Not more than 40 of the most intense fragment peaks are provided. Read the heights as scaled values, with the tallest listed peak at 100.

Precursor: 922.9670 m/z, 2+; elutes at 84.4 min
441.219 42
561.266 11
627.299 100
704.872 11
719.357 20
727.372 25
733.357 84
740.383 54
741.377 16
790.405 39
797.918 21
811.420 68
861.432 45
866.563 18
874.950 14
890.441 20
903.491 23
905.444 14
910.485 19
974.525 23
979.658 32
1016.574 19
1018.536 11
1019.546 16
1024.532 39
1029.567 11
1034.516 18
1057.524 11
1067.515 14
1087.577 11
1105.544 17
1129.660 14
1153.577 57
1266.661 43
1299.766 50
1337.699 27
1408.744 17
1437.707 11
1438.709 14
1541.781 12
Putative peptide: SYSVAALENVALWHER, probability 0.99
Molecular formula: C83H125N23O25
Calculated monoisotopic mass: 1843.9217 Da
Error: -1.2 ppm
Matched intensity: 50%
Cleavages seen: 12 of 15
Measured neutral mass: 1843.919 Da
Order not fixed by the main ion series: S1-Y2, S3-V4, E15-R16
Peak annotations:
441.219 42 y3
561.266 11 b6-18
627.299 100 y4
704.872 11 y12^2
719.357 20 ?
727.372 25 ?
733.357 84 ?
740.383 54 y5
741.377 16 ?
790.405 39 ?
797.918 21 y14^2
811.420 68 y6
861.432 45 ?
866.563 18 ?
874.950 14 ?
890.441 20 ?
903.491 23 ?
905.444 14 ?
910.485 19 y7
974.525 23 ?
979.658 32 ?
1016.574 19 ?
1018.536 11 ?
1019.546 16 ?
1024.532 39 y8
1029.567 11 ?
1034.516 18 b10
1057.524 11 ?
1067.515 14 ?
1087.577 11 ?
1105.544 17 b11
1129.660 14 ?
1153.577 57 y9
1266.661 43 y10
1299.766 50 ?
1337.699 27 y11
1408.744 17 y12
1437.707 11 ?
1438.709 14 ?
1541.781 12 b14

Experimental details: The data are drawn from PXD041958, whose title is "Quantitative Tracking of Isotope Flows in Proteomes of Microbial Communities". The study develops a proteomic stable isotope probing method that identifies and quantifies 15N incorporation into thousands of proteins from microbial community samples. It was validated with acid mine drainage biofilm standards of known 15N enrichment and then used to follow 15N flow from established into regrowing biofilms over time. These runs are repeat injections of one dynamic SIP sample at the first time point. The sample: organism: acid mine drainage microbial community; material: biofilm; time: time point 0; setting: laboratory bioreactor, 40 °C, aerobic. Cleaved with trypsin. Instrument: LTQ Orbitrap Velos; fragmentation: CID.